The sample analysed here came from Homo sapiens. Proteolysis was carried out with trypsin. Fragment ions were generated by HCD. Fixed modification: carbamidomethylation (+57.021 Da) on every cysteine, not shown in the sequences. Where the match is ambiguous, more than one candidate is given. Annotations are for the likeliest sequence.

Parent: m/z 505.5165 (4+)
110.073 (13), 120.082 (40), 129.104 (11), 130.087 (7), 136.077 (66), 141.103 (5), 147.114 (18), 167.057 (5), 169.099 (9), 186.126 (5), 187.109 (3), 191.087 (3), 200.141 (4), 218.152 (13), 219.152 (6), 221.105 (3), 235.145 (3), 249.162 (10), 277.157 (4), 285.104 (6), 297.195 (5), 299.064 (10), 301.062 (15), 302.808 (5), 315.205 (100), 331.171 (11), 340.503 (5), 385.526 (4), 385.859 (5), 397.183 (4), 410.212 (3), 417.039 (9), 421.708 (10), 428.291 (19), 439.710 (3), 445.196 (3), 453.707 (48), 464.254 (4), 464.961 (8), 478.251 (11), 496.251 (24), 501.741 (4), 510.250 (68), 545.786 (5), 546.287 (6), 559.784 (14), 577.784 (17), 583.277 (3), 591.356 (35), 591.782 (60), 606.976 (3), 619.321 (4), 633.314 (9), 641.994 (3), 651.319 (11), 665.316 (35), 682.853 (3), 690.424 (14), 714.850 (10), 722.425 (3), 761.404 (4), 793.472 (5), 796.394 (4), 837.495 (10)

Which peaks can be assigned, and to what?
147.11	y1
218.15	y2
315.21	y3
428.29	y4
591.36	y5
690.42	y6
837.50	y7
285.10	b2
453.71	b7++
302.81	b7+++
510.25	b8++
340.50	b8+++
591.78	b9++
665.32	b10++
714.85	b11++
129.10	y1-H2O
130.09	y1-NH3
200.14	y2-H2O
297.20	y3-H2O
221.11	b2-CH4SO
445.20	b7-NH3++
501.74	b8-NH3++
141.10	int(PA-CO)
169.10	int(PA)
249.16	int(LY-CO)
277.16	int(LY)
410.21	int(YFV)
110.07	immonium H
120.08	immonium F
136.08	immonium Y

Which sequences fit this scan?
- HM(+15.99)VDRHNLYFVYLPAK | 0.99

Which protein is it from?
Mechanosensitive cation channel TMEM63A (TMEM63A, O94886), residues 643 to 658.

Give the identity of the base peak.
The signal at m/z 315.205 corresponds to y3, namely the last 3 residues (PAK), charge 1+.

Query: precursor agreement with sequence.
Referenced to the computed m/z of 505.5122, the error is +8.5 ppm.